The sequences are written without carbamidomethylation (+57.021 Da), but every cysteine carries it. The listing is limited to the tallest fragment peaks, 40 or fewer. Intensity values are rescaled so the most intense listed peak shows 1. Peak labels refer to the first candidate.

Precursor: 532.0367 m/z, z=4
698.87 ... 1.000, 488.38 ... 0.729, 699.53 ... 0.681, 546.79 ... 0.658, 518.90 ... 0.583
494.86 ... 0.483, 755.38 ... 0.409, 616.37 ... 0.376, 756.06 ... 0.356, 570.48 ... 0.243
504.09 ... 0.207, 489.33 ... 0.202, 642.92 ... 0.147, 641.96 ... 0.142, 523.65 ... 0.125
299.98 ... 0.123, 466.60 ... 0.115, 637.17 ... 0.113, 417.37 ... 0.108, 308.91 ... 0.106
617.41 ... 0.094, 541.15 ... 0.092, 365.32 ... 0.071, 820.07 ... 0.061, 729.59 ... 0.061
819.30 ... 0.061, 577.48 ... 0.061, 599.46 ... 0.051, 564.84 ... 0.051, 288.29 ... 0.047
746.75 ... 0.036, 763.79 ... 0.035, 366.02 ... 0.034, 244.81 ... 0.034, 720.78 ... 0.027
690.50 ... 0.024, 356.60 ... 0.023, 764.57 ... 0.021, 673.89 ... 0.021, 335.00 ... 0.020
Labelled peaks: 244.81 -> y4++; 288.29 -> y2; 308.91 -> y5++; 365.32 -> y6++; 417.37 -> y3; 466.60 -> b12+++; 488.38 -> y4; 489.33 -> y4 M+1; 504.09 -> b13+++; 546.79 -> b14+++; 570.48 -> b15+++; 577.48 -> b10++; 599.46 -> y5-NH3; 616.37 -> y5; 617.41 -> y5 M+1; 641.96 -> b11++; 642.92 -> y16+++; 698.87 -> b12++; 755.38 -> b13++
Candidate sequences:
#1 AKPEEITERVENIQAELR, probability 0.99
PTMs: none; Formula: C90H153N27O32; Calculated monoisotopic mass: 2124.1175 Da; Share of listed intensity explained: 61%; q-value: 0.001

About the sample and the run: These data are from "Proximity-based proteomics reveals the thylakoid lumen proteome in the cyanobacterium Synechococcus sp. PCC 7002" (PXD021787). Organisms in this study: Synechococcus sp. and Picosynechococcus sp. PCC 7002. Digestion enzyme: trypsin. Measurements were performed with Q Exactive HF-X as the instrument. Fragment m/z values are accurate only to about 0.5.